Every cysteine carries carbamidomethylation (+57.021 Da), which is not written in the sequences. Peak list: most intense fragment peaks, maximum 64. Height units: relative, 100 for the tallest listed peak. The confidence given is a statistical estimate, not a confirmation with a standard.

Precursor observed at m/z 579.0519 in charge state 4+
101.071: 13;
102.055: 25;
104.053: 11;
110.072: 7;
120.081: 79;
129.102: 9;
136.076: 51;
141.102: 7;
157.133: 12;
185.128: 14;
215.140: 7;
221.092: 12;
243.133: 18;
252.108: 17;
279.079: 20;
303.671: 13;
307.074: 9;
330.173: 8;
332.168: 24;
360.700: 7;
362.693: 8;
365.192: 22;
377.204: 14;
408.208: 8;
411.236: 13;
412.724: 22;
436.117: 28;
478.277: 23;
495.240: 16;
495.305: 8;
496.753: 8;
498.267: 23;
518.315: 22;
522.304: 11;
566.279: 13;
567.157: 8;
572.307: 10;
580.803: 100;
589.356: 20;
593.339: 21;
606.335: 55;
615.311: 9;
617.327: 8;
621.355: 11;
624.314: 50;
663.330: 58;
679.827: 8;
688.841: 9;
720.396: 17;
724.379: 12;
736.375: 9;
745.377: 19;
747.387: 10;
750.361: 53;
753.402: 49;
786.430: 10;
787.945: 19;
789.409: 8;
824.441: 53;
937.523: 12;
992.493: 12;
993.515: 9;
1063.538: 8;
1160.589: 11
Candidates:
* NHLLQFALESPAKSPASSSSKN (confidence 99%)
Theoretical neutral mass: 2312.1761 Da
Matched intensity: 55%
Bonds covered: 11 of 21
Protein match: E3 ubiquitin-protein ligase RAD18 (RAD18, Q9NS91)
Position in protein: 90-111
Protein's organism: Homo sapiens
Precursor neutral mass: 2312.178 Da
Residues whose order the peaks leave open: N1-H2, K13-N22
Labelled peaks: imm Q at 101.071, imm E at 102.055, imm H at 110.072, imm F at 120.081, int(AL-CO) at 157.133, int(AL) at 185.128, int(LE-CO) at 215.140, int(LE) at 243.133, b2 at 252.108, b5 2+ at 303.671, y3-H2O at 330.173, b3 at 365.192, b6 2+ at 377.204, b7 2+ at 412.724, b4 at 478.277, y10 2+ at 496.753, y12 2+ at 580.803, b5 at 606.335, y13-H2O 2+ at 615.311, y13 2+ at 624.314, y14-H2O 2+ at 679.827, y14 2+ at 688.841, b6-NH3 at 736.375, y15 2+ at 745.377, b6 at 753.402, b7 at 824.441, b8 at 937.523, y10 at 992.493, y11 at 1063.538, y12 at 1160.589

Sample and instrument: The sample is from Homo sapiens. Conditions of this sample: strain: Jurkat; extract: K-GG peptide immunoprecipitation; method: SILAC triple labelling (light/medium/heavy), basic reversed-phase fractionation; fraction: basic reversed-phase fraction 2. Fragmentation = HCD.